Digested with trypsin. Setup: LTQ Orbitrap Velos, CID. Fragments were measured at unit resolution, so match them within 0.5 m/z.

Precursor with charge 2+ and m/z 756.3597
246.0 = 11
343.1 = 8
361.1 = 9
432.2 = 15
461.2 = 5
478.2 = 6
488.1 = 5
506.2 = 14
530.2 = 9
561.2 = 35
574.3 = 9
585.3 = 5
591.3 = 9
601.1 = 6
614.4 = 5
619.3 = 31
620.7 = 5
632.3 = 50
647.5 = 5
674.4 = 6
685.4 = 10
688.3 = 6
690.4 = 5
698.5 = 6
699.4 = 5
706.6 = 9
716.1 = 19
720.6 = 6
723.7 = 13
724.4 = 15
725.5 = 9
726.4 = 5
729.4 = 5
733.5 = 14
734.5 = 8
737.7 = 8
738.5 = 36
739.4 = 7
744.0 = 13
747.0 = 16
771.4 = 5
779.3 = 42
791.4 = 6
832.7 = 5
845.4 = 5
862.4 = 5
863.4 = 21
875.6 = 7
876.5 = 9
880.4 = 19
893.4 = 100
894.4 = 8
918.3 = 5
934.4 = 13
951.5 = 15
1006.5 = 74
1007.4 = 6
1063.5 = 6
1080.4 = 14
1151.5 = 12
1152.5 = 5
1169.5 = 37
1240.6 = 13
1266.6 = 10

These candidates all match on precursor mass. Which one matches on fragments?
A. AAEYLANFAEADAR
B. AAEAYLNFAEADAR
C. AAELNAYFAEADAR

B

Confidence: 99%
Peaks accounted for: 893.4: y8, 1006.5: y9, 632.3: y6, 779.3: y7, 1169.5: y10, 561.2: y5, 619.3: b6, 863.4: b8-NH3, 880.4: b8, 432.2: y4, 951.5: b9, 506.2: b5, 1080.4: b10, 934.4: b9-NH3, 1240.6: y11, 1151.5: b11, 246.0: y2, 1266.6: b12, 685.4: y12^2, 591.3: a6, 361.1: y3, 894.4: y8 isotope, 1007.4: y9 isotope, 478.2: a5, 1063.5: b10-NH3, 862.4: b8-H2O, 614.4: y6-H2O, 585.3: y10^2, 488.1: b5-H2O